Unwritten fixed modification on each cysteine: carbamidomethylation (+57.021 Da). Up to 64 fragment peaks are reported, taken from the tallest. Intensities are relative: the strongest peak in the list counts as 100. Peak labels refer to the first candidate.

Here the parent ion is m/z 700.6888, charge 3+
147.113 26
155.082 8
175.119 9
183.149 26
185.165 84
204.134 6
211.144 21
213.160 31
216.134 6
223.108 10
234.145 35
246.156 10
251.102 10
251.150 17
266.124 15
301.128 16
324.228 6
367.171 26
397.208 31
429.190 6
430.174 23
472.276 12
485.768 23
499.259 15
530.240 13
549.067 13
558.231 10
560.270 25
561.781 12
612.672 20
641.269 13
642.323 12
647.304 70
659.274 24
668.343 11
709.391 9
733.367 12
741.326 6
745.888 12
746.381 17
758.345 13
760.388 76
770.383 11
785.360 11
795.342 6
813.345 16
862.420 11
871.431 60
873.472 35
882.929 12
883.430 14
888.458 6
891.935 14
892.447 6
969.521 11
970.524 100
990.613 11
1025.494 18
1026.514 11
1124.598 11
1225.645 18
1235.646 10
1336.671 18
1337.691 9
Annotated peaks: -
Peptide matches: unassigned
Neutral mass: 2099.045 Da

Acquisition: Proteins were proteolysed with trypsin. Instrument used: Q Exactive HF. Fragmentation used: HCD.